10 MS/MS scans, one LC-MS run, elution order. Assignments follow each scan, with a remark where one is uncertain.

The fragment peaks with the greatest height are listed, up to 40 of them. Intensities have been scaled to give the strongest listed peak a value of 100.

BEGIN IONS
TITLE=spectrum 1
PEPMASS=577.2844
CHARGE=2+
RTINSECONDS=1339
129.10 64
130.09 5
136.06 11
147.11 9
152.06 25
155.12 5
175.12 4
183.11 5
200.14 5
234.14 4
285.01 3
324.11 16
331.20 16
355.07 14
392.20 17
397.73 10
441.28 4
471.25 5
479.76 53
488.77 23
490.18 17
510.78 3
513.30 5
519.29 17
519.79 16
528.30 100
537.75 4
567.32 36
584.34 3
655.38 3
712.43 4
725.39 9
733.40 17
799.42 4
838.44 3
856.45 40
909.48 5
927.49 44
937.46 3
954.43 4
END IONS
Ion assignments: 129.10 [y1-H2O]; 130.09 [y1-NH3]; 147.11 [y1]; 183.11 [b2-NH3]; 200.14 [b2]; 234.14 [y2]; 331.20 [y3]; 528.30 [parent-H3PO4++]; 584.34 [y6-H3PO4]; 655.38 [y7-H3PO4]; 725.39 [b9-H3PO4]; 799.42 [y9-H3PO4]; 856.45 [y10-H3PO4]; 909.48 [b11-H3PO4]; 927.49 [y11-H3PO4]; 954.43 [y10]
Assignment: KAGGSAALS[Phospho]PSK
Assignment confidence: 98%
Modifications: phosphorylation on S9 | Error: +0.2 ppm | Order taken from the database: K1-A2, G3-S9

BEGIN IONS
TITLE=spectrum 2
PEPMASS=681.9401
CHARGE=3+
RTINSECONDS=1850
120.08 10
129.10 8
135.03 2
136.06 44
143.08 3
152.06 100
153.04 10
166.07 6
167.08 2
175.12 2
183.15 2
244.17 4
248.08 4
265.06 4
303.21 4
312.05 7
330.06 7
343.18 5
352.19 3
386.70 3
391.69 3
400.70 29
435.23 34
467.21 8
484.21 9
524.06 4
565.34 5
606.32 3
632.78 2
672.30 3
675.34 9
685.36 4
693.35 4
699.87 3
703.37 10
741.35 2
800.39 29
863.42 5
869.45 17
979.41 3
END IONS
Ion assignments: 129.10 [y1-H2O]; 303.21 [y2]; 343.18 [y6-H2O++]; 352.19 [y6++]; 386.70 [y7-H3PO4++]; 435.23 [y8-H3PO4++]; 484.21 [y8++]; 606.32 [y5]; 685.36 [y6-H2O]; 703.37 [y6]; 869.45 [y8-H3PO4]; 979.41 [b9-H3PO4]
Assignment: TS[Phospho]SKESS[Phospho]PIPS[Phospho]PTSDRK
Assignment confidence: 15%
Other contenders: TSSKES[Phospho]S[Phospho]PIPS[Phospho]PTSDRK (prob. 15%); TSS[Phospho]KESS[Phospho]PIPS[Phospho]PTSDRK (prob. 10%); T[Phospho]SSKESS[Phospho]PIPS[Phospho]PTSDRK (prob. 10%); other (prob. 50%)
The site of the modification is ambiguous.

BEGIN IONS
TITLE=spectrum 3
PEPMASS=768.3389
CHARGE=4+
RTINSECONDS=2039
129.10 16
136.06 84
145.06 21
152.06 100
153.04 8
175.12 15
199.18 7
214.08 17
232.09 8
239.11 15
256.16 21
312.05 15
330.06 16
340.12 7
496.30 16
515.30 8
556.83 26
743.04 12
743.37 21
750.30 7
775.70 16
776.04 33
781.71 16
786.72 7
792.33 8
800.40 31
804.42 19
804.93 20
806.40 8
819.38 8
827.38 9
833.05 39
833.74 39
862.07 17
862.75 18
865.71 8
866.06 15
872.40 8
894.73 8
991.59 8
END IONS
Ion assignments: 145.06 [b2]; 175.12 [y1]; 214.08 [b3-H2O]; 232.09 [b3]; 515.30 [y4]; 556.83 [y9++]; 865.71 [y22+++]
Assignment: SGSGSVGN[Deamidated]GSSRYSPS[Phospho]QNS[Phospho]PIHHIPSRR isolated at M+1
Assignment confidence: 35%
Other contenders: SGSGSVGNGSSRYS[Phospho]PSQNS[Phospho]PIHHIPSRR isolated at M+2 (prob. 5%); SGSGSVGNGSSRYSPS[Phospho]QN[Deamidated]S[Phospho]PIHHIPSRR isolated at M+1 (prob. 5%); other (prob. 55%)

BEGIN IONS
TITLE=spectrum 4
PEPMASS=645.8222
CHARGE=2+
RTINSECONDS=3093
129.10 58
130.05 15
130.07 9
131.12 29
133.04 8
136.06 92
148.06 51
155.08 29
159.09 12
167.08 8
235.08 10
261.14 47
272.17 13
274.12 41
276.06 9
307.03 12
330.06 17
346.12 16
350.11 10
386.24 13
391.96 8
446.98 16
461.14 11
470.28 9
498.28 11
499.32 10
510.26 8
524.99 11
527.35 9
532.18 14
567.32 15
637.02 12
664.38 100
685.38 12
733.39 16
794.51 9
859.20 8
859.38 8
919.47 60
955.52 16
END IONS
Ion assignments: 130.05 [y1-H2O]; 133.04 [immonium C(cam)]; 148.06 [y1]; 261.14 [y2]; 386.24 [b3]; 499.32 [b4]; 685.38 [b6]
Assignment: [Carbamyl]-KITIADC[Carbamidomethyl]GQLE
Assignment confidence: 75%
Other contenders: other (prob. 25%)

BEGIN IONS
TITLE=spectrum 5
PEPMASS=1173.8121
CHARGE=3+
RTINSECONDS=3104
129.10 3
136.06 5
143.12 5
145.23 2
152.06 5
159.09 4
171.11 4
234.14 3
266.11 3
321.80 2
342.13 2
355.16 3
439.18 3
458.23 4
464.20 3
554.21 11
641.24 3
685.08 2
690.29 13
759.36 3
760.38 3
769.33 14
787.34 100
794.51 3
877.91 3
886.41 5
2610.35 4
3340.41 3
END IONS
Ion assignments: 129.10 [y1-H2O]; 143.12 [a2]; 159.09 [immonium W]; 171.11 [b2]; 234.14 [y2]; 342.13 [PED internal]; 355.16 [b4-H2O]; 439.18 [PPED internal]; 464.20 [y4]; 554.21 [PPEDD internal]; 641.24 [PPEDDS internal]; 690.29 [y6]; 769.33 [y7-H2O]; 787.34 [y7]; 886.41 [y8]
Assignment: AVSDWIDEQEKGSSEQAES[Phospho]DNMDVPPEDDSK isolated at M+2
Assignment confidence: 20%
Other contenders: AVS[Phospho]DWIDEQEKGSSEQAESDNMDVPPEDDSK isolated at M+2 (prob. 15%); AVSDWIDEQEKGS[Phospho]SEQAESDNMDVPPEDDSK isolated at M+2 (prob. 10%); AVSDWIDEQEKGSS[Phospho]EQAESDNMDVPPEDDSK isolated at M+2 (prob. 10%); other (prob. 45%)
The site of the modification is ambiguous.

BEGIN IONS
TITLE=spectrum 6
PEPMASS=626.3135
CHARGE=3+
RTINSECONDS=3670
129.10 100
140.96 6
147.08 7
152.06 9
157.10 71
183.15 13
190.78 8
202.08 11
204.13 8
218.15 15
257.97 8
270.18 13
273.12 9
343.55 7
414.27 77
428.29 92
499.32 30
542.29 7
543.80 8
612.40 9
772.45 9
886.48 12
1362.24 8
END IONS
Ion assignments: 129.10 [a1]; 157.10 [b1]; 202.08 [SN internal]; 218.15 [y2]; 270.18 [b2]; 273.12 [SNA internal]; 428.29 [y4]; 499.32 [y5]; 542.29 [b5]; 612.40 [y6]; 772.45 [y7]; 886.48 [y8]
Assignment: [Carbamyl]-IISNASC[Carbamidomethyl]TTNC[Carbamidomethyl]LAPLAK
Assignment confidence: 90%
Modifications: carbamylation on the N-terminus, carbamidomethylation on C7 and carbamidomethylation on C11 | Error: +0.2 ppm | Order taken from the database: S3-A5, S6-T9, P14-L15, A16-K17

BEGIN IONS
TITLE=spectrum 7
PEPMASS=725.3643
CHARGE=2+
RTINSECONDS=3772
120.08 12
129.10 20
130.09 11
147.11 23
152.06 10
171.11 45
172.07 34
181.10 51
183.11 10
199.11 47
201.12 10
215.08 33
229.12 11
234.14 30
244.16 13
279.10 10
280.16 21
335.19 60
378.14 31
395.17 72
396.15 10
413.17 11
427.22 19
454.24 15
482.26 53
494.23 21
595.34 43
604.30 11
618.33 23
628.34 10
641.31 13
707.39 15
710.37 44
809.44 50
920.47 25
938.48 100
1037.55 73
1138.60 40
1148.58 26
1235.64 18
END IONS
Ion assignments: 120.08 [immonium F]; 129.10 [y1-H2O]; 130.09 [y1-NH3]; 147.11 [y1]; 171.11 [PT-CO internal]; 181.10 [PT-H2O internal]; 183.11 [TV-H2O internal]; 199.11 [PT internal]; 201.12 [TV internal]; 215.08 [b2]; 229.12 [VE internal]; 234.14 [y2]; 335.19 [y3]; 395.17 [b4-H2O]; 396.15 [b4-NH3]; 413.17 [b4]; 427.22 [PTVE internal]; 482.26 [y4]; 494.23 [b5-H2O]; 595.34 [y5]; 618.33 [y11++]; 710.37 [y6]; 809.44 [y7]; 920.47 [y8-H2O]; 938.48 [y8]; 1037.55 [y9]; 1138.60 [y10]; 1235.64 [y11]
Assignment: [Carbamyl]-GNPTVEVDLFTSK
Assignment confidence: 85%
Other contenders: other (prob. 15%)
Modifications: carbamylation on the N-terminus | Error: -0.5 ppm | Order taken from the database: G1-N2

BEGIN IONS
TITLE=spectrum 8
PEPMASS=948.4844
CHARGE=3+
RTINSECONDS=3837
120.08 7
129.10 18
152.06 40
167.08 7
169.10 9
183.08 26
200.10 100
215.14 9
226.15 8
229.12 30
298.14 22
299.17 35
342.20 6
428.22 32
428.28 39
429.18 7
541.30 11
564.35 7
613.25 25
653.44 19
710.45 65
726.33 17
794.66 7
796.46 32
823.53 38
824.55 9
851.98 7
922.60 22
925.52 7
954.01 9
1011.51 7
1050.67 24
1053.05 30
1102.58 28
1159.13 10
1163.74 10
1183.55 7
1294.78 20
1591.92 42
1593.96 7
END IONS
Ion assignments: 129.10 [y1-H2O]; 169.10 [PA internal]; 183.08 [b2-NH3]; 200.10 [b2]; 226.15 [PK internal]; 229.12 [VE internal]; 298.14 [EPA internal]; 299.17 [b3]; 342.20 [VEI internal]; 428.22 [b4]; 428.28 [y4]; 429.18 [PAEM internal]; 541.30 [b5]; 653.44 [y6]; 710.45 [y7]; 796.46 [y15++]; 823.53 [y8]; 851.98 [y16-H2O++]; 922.60 [y9]; 925.52 [y17++]; 954.01 [y18++]; 1050.67 [y10]; 1053.05 [y20-H3PO4++]; 1102.58 [y21-H3PO4++]; 1159.13 [y22-H3PO4++]; 1163.74 [y11]; 1294.78 [y12]; 1591.92 [y15]
Assignment: AQVEIVT[Phospho]DGEEPAEMIQVLGPKPALK isolated at M+1
Assignment confidence: 99%
Modifications: phosphorylation on T7 | Order taken from the database: A1-Q2, V6-D8, P12-E14, P21-K22, P23-K26

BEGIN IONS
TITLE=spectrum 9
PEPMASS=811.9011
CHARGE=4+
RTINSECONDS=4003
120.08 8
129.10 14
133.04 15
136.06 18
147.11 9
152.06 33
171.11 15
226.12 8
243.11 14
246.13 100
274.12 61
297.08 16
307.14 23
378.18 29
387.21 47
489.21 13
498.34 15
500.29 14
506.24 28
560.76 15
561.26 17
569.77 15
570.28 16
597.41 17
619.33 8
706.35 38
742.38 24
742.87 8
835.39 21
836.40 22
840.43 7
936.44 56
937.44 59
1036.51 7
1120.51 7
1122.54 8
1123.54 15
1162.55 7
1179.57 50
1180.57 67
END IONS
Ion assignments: 129.10 [y1-H2O]; 133.04 [immonium C(cam)]; 147.11 [y1]; 171.11 [b2]; 307.14 [y2]; 378.18 [y3]; 387.21 [C[Carbamidomethyl]LL internal]; 489.21 [y4-NH3]; 500.29 [C[Carbamidomethyl]LLL internal]; 506.24 [y4]; 619.33 [y5]; 706.35 [y6]; 835.39 [y7]; 836.40 [y7 13C]; 936.44 [y8]; 937.44 [y8 13C]; 1122.54 [y10]; 1123.54 [y10 13C]; 1179.57 [y11]; 1180.57 [y11 13C]
Assignment: AVNEKS[Phospho]C[Carbamidomethyl]NC[Carbamidomethyl]LLLKVNQIGSVTESLQAC[Carbamidomethyl]K isolated at M+1
Assignment confidence: 75%
Other contenders: other (prob. 25%)

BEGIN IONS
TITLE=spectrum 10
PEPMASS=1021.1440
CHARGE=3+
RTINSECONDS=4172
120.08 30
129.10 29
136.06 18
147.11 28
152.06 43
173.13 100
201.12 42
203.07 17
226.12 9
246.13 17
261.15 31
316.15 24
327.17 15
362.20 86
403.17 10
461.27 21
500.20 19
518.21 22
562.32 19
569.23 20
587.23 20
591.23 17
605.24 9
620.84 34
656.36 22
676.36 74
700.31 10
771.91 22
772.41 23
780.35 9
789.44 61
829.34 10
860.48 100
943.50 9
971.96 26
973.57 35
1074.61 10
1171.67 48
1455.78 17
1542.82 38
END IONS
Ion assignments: 129.10 [y1-H2O]; 147.11 [y1]; 173.13 [a2]; 201.12 [b2]; 203.07 [DS internal]; 261.15 [y2]; 316.15 [b3]; 362.20 [y3]; 461.27 [y4]; 500.20 [b5-H2O]; 518.21 [b5]; 562.32 [y5]; 587.23 [b6-H2O]; 605.24 [b6]; 620.84 [y12-H3PO4++]; 656.36 [y13-H3PO4++]; 676.36 [y6]; 700.31 [b7-H2O]; 771.91 [y16-H3PO4++]; 772.41 [y16-H3PO4++ 13C]; 789.44 [y7]; 860.48 [y8]; 973.57 [y9]; 1074.61 [y10]; 1171.67 [y11]; 1455.78 [y15-H3PO4]; 1542.82 [y16-H3PO4]
Assignment: SIDSDSLGMEC[Carbamidomethyl]IISGSAS[Phospho]PTLAINTVTNK
Assignment confidence: 98%
Modifications: carbamidomethylation on C11 and phosphorylation on S18 | Error: +2.3 ppm | Order taken from the database: S1-I2, S4-D5, L7-S18

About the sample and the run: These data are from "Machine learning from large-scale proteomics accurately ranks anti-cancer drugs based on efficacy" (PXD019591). The sample was taken from Homo sapiens. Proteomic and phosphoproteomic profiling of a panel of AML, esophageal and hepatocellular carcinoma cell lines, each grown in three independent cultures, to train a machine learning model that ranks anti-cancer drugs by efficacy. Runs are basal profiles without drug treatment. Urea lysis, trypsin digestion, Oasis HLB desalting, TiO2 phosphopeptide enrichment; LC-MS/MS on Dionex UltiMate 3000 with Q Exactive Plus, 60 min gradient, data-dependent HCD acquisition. Conditions of this sample: material: cancer cell line. Digested with trypsin. Setup: Q Exactive Plus, HCD.